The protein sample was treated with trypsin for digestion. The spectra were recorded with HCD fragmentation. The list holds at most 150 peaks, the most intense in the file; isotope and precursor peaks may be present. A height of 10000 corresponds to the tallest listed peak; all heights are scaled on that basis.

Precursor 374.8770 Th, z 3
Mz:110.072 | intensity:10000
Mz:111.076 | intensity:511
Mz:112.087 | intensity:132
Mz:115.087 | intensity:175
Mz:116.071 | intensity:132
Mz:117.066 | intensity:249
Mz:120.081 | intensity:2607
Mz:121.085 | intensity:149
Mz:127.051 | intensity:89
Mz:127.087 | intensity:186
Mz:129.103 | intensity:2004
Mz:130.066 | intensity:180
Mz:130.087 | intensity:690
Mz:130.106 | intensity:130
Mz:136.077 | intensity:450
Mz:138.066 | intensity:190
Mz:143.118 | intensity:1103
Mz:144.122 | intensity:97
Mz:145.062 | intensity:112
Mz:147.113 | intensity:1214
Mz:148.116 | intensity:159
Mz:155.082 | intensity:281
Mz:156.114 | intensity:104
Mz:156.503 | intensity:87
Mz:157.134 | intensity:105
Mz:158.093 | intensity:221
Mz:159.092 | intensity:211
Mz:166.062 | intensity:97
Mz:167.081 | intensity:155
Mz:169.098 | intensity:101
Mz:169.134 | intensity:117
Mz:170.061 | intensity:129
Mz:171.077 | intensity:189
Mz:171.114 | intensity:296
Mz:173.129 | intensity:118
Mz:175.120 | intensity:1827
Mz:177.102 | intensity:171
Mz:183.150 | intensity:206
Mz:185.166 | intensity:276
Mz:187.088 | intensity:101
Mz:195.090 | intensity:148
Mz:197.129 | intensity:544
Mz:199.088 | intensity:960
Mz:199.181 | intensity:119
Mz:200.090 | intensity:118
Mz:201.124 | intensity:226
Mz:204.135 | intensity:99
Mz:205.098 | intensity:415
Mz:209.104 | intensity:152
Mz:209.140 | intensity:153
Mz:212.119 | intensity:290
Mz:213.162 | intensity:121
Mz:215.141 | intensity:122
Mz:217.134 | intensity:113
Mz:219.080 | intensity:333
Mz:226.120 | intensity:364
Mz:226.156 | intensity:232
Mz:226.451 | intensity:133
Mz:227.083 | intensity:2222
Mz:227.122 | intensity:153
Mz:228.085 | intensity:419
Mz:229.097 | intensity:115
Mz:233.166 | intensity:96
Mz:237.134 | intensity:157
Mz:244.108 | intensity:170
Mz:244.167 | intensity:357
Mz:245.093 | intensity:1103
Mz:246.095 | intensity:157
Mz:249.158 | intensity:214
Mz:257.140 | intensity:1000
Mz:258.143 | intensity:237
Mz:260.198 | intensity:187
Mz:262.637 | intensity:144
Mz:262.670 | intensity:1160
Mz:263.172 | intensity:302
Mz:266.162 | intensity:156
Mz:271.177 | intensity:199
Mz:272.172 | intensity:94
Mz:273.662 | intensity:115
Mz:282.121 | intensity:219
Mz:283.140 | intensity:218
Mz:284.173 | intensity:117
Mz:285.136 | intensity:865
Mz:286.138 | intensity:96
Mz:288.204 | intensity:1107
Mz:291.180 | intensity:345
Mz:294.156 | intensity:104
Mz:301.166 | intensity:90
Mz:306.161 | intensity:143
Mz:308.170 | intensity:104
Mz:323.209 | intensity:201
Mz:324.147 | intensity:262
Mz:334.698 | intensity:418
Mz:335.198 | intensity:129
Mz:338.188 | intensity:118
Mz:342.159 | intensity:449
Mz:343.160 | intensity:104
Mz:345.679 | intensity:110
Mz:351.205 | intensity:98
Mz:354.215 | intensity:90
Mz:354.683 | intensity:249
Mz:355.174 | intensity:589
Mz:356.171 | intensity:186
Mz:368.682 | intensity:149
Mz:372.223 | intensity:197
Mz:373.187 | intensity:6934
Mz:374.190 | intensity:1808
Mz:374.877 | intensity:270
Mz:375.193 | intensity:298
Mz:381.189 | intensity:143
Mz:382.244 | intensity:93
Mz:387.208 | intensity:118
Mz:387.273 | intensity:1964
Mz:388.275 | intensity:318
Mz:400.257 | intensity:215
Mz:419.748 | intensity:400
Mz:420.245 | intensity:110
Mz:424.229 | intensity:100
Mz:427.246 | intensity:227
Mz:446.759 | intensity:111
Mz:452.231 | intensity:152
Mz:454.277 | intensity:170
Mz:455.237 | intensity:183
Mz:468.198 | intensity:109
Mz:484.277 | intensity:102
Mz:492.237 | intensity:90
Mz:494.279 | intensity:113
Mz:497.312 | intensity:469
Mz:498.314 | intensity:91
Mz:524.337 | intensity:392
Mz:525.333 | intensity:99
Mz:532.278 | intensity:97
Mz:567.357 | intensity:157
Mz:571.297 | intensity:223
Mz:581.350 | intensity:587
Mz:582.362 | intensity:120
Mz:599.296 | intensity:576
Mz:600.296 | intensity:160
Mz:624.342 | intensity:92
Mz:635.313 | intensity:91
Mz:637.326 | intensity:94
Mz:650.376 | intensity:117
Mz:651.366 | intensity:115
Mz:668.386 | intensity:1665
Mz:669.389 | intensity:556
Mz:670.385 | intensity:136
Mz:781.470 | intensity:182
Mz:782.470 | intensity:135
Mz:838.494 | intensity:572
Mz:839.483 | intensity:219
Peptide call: HFGLSGHVLR, 99%
Precursor error: -0.2 ppm; Bonds covered: 8 of 9; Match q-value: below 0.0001; From protein: Small ribosomal subunit protein uS14c (rps14, Q95H62); Taxon: Triticum aestivum; Precursor neutral mass: 1121.609 Da; Residues whose order the peaks leave open: H1-F2
Peak labels: H immonium 110.07, F immonium 120.08, y3 387.27, y1 175.12, y6 668.39, y4^2 262.67, y2 288.20, GL-28 internal 143.12, a2 257.14, b2 285.14, y5 581.35, b6 599.30, y8 838.49, y6 13C 669.39, H immonium 13C 111.08, b3 342.16, y6^2 334.70, FG internal 205.10, y8^2 419.75, y4 524.34, y5^2 291.18, y3 13C 388.28, y4^2 13C 263.17, GL internal 171.11, VL-28 internal 185.17, p^3 374.88, b3-18 324.15, SG-28 internal 117.07, GLS internal 258.14, a4 427.25, LS internal 201.12, a6 571.30, y1-17 158.09, SGH internal 282.12, y2-17 271.18, b4 455.24, y7 781.47, FG-28 internal 177.10, b6 13C 600.30, HV internal 237.13, HV-28 internal 209.14, b7^2 368.68, F immonium 13C 121.09, GH internal 195.09, b5-18^2 262.64, SGHV internal 381.19, y7 13C 782.47, R-17 immonium 112.09, y6^2 13C 335.20, VL internal 213.16, LS-28 internal 173.13, y6-18 650.38, y6-17 651.37, SG internal 145.06, GHV internal 294.16, b3 13C 343.16, y9-18^2 484.28, GL-28 internal 13C 144.12, b2 13C 286.14, SG-18 internal 127.05